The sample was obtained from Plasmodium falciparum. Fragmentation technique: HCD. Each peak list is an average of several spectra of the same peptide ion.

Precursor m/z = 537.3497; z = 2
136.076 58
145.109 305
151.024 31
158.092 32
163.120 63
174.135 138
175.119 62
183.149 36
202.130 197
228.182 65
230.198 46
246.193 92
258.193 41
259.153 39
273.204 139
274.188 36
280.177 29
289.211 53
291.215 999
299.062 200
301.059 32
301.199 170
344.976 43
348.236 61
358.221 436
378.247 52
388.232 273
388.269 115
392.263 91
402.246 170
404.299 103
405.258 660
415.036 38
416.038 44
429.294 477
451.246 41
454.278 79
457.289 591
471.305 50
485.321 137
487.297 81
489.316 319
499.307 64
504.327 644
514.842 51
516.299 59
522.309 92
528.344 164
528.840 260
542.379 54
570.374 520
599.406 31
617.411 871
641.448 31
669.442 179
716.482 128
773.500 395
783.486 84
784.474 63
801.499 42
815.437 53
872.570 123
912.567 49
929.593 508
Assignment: [iTRAQ4plex]-GVGVLVNK[iTRAQ4plex] (99%)
PTMs: an iTRAQ 4-plex tag on the N-terminus and an iTRAQ 4-plex tag on K8
Elemental formula: C43[13C]6H88N12[15N]2O12
Calculated mass: 1072.6848 Da
Explained intensity: 71%
Backbone bonds with an ion: 7 of 7
Peak annotations: 291.22 y1 | 405.26 y2 | 504.33 y3 | 617.41 y4 | 716.48 y5 | 773.50 y6 | 872.57 y7 | 202.13 b1 | 301.20 b2 | 358.22 b3 | 457.29 b4 | 570.37 b5 | 669.44 b6 | 783.49 b7 | 274.19 y1-NH3 | 388.23 y2-NH3 | 487.30 y3-NH3 | 599.41 y4-H2O | 174.14 a1 | 273.20 a2 | 429.29 a4 | 542.38 a5 | 641.45 a6 | 528.34 precursor-H2O 2+ | 528.84 precursor-NH3 2+ | 145.11 tag ion